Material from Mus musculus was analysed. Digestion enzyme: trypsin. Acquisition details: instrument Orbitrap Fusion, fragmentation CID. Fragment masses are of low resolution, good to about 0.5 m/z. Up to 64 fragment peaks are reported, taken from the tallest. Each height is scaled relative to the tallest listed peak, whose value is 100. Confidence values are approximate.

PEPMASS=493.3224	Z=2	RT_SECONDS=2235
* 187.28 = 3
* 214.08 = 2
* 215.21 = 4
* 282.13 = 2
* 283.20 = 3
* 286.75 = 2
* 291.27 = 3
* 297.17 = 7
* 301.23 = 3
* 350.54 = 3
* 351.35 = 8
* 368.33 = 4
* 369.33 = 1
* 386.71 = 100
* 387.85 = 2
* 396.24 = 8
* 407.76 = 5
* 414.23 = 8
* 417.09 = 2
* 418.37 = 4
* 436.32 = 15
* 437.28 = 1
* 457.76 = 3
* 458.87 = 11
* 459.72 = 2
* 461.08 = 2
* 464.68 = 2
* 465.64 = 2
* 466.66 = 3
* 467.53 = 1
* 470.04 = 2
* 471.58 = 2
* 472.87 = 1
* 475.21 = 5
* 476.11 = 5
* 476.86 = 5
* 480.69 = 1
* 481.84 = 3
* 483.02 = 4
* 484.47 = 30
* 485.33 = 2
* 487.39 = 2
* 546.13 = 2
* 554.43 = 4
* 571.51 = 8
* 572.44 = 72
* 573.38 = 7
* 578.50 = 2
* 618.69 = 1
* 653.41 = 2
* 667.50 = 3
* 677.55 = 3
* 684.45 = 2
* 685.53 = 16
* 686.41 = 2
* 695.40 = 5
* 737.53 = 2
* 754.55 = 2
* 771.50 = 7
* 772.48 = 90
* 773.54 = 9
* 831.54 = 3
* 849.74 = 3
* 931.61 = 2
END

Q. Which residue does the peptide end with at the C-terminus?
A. The residue is lysine (K).

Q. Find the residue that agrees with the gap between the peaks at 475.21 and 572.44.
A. The residue mass of proline (P) is 97.05, which matches the gap of 97.23.

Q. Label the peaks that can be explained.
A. 291.27 [y2] | 475.21 [y4] | 572.44 [y5] | 286.75 [y5++] | 685.53 [y6] | 772.48 [y7] | 386.71 [y7++] | 436.32 [y8++] | 301.23 [b4] | 414.23 [b5] | 695.40 [b8] | 831.54 [b9] | 283.20 [b4-H2O] | 396.24 [b5-H2O] | 484.47 [precursor-H2O++] | 573.38 [y5 M+1] | 686.41 [y6 M+1] | 773.54 [y7 M+1]

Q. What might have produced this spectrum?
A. GGVSLPALK(+8)K(+8)
Conf.: secure, 99%
Alternatives: none